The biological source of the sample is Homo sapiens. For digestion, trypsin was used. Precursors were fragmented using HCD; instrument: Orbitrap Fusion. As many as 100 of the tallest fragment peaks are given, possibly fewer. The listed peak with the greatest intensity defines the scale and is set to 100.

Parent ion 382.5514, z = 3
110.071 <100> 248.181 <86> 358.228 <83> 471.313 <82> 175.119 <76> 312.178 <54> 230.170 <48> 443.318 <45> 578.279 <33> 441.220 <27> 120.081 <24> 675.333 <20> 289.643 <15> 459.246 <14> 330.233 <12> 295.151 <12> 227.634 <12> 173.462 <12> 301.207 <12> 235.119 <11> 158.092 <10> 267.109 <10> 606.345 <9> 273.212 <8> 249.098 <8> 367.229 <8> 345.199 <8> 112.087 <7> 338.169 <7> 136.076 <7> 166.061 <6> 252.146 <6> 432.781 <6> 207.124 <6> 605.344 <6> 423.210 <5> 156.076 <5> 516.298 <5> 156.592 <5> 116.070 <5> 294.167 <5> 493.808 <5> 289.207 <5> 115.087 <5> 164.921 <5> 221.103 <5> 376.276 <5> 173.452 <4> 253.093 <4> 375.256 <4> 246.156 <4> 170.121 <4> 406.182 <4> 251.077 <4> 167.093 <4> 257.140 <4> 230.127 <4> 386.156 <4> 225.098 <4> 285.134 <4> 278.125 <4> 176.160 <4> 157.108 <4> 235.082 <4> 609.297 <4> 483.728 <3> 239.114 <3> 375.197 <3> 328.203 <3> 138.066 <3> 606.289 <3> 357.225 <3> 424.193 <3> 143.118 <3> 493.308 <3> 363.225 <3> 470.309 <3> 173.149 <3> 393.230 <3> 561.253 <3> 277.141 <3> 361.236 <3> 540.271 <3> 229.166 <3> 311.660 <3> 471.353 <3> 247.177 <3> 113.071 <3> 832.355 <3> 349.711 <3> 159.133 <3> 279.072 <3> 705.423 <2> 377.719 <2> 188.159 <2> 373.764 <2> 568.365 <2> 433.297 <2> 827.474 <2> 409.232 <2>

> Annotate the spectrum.
m/z 175.119: y1+
m/z 312.178: y2+
m/z 156.592: y2++
m/z 441.220: y3+
m/z 578.279: y4+
m/z 289.643: y4++
m/z 675.333: y5+
m/z 338.169: y5++
m/z 301.207: b1+
m/z 358.228: b2+
m/z 471.313: b3+
m/z 568.365: b4+
m/z 705.423: b5+
m/z 157.108: y1-H2O+
m/z 158.092: y1-NH3+
m/z 294.167: y2-H2O+
m/z 295.151: y2-NH3+
m/z 423.210: y3-H2O+
m/z 424.193: y3-NH3+
m/z 561.253: y4-NH3+
m/z 273.212: a1+
m/z 330.233: a2+
m/z 443.318: a3+
m/z 207.124: int. PH-CO
m/z 235.119: int. PH
m/z 239.114: int. HE-CO
m/z 249.098: int. HE-H2O
m/z 267.109: int. HE
m/z 110.071: imm. H
m/z 112.087: imm. R-NH3
m/z 230.170: cleaved tag

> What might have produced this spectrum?
[TMT6plex]-AGIPHEHR (0.99)

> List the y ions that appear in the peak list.
y1, y2, y3, y4 and y5.

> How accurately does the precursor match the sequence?
The calculated m/z equals 382.5508; accordingly, the error equals +1.7 ppm.

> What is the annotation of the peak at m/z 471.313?
m/z 471.313 is identified as b3+, representing the first 3 residues (AGI), charge 1+.